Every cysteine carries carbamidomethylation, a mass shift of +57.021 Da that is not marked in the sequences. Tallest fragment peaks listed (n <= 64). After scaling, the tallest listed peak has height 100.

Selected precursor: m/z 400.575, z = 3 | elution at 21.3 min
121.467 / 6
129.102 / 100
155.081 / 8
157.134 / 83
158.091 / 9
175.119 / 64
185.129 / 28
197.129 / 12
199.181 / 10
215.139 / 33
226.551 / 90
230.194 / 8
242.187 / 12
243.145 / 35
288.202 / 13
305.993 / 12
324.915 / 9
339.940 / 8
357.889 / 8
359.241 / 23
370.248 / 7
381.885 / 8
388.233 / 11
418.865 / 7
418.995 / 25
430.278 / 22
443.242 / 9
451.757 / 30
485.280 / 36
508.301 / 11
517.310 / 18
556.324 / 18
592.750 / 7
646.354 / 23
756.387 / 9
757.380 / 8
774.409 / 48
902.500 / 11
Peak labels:
y1 +R 175.119
y2 +I 288.202
y3 +A 359.241
y4 +A 430.278
y5 +S 517.310
y6 +E 646.354
y7 +Q 774.409
y8 +K 902.500
y8^2 451.757
y9^2 +I 508.301
b2 +AL 185.129
y1-17 158.091
y7-17 757.380
y8-17^2 443.242
y10-17^2 556.324
a2 157.134
internal-IK 242.187
Putative IDs: {"ALIKQESAAIR": "confident, 99%"}
Theoretical neutral mass: 1198.7034 Da; Bonds covered: 9 of 10; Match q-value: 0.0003; Observed mass: 1198.703 Da; Residues the ladder does not order: A1-L2

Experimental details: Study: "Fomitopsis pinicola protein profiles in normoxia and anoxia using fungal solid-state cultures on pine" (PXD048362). Source organism: Fomitopsis pinicola. The digest was prepared with trypsin. MS/MS acquired on Orbitrap Exploris 480.